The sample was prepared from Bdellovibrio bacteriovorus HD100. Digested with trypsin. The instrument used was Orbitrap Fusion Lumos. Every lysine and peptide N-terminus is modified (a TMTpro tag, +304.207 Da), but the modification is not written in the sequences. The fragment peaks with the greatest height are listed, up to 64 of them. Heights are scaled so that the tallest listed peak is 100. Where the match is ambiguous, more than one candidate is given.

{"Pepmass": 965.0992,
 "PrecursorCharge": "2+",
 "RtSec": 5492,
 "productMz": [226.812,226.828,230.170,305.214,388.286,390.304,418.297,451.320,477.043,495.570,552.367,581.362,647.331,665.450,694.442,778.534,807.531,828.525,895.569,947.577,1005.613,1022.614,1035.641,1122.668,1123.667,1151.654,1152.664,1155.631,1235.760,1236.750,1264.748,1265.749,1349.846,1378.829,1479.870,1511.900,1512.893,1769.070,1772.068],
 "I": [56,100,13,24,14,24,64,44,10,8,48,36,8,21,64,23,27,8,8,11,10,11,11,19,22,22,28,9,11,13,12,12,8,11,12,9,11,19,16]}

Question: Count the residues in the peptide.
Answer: Number of residues: 11.

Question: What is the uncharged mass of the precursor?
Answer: 1928.184 Da, obtained as 2 × (m/z − 1.00728).

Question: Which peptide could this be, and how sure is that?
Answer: {"LYLLSQELLTK": "firm, 99%"}

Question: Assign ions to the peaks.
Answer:
694.44 → b3
418.30 → b1
552.37 → y2
451.32 → y1
581.36 → b2
1152.66 → b7 M+1
807.53 → b4
390.30 → a1
305.21 → tag ion
778.53 → y4
1151.65 → b7
1123.67 → a7
665.45 → y3
1122.67 → y7
1236.75 → a8
1265.75 → b8 M+1
1264.75 → b8
1512.89 → y10 M+1
1022.61 → b6
1035.64 → y6
1235.76 → y8
1511.90 → y10

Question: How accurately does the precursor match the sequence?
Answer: Calc. m/z 965.0994, error -0.3 ppm.

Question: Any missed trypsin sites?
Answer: Missed sites: 0.

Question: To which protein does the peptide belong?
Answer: GTP cyclohydrolase FolE2 (folE2, Q6MKE9), residues 67 to 77.